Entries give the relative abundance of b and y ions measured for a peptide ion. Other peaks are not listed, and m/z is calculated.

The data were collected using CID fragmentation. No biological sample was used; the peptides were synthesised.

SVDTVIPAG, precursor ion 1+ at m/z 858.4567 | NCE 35
357.21	10	y4
456.28	1	y5
502.25	19	b5
615.33	100	b6
712.39	2	b7
783.42	12	b8

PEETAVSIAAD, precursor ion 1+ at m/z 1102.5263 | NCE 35
356.15	14	b3
457.19	18	b4
528.23	18	b5
575.30	5	y6
627.30	100	b6
646.34	8	y7
714.33	21	b7
747.39	6	y8
827.41	47	b8
898.45	58	b9
969.49	75	b10

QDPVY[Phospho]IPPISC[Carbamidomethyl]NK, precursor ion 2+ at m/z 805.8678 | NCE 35
261.16	1	y2
341.15	1	b3
421.19	1	y3
440.21	9	b4
508.22	6	y4
586.26	1	y9++
621.30	1	y5
683.24	9	b5
684.33	36	y11++
718.36	5	y6
741.84	9	y12++
796.33	100	b6
815.41	74	y7
893.38	2	b7
928.49	17	y8
1103.52	2	b9
1171.52	4	y9
1190.55	1	b10
1350.58	1	b11
1367.64	3	y11
1464.62	1	b12

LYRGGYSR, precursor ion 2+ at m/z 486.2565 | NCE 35
175.12	27	y1
245.64	2	b4++
262.15	7	y2
277.15	11	b2
348.18	19	y6++
355.68	3	b6++
399.20	8	b7++
425.21	6	y3
429.71	21	y7++
433.26	33	b3
482.24	3	y4
539.26	100	y5
547.30	6	b5
695.36	25	y6
710.36	29	b6
797.39	35	b7

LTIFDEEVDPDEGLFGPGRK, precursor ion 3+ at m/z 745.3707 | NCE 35
328.22	1	b3
457.29	2	y4
475.29	3	b4
480.77	2	y9++
514.31	1	y5
586.81	31	y11++
590.32	4	b5
644.32	18	y12++
693.85	23	y13++
719.36	1	b6
758.38	11	y14++
822.90	27	y15++
831.48	2	y8
848.40	4	b7
880.41	63	y16++
947.47	3	b8
953.94	100	y17++
960.53	2	y9
1010.49	75	y18++
1044.50	2	b19++
1061.01	11	y19++
1062.50	6	b9
1172.61	4	y11

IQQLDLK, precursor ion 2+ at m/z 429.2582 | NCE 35
147.11	3	y1
242.15	38	b2
260.20	49	y2
370.21	8	b3
372.72	13	y6++
375.22	5	y3
483.29	3	b4
488.31	11	y4
598.32	46	b5
616.37	100	y5
711.40	3	b6
744.43	13	y6

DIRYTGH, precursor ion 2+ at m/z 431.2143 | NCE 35
156.08	9	y1
213.10	2	y2
314.15	2	y3
317.16	3	y5++
325.17	2	b5++
353.68	4	b6++
373.70	100	y6++
385.22	3	b3
477.21	2	y4
548.28	1	b4
633.31	4	y5
649.33	4	b5
706.35	18	b6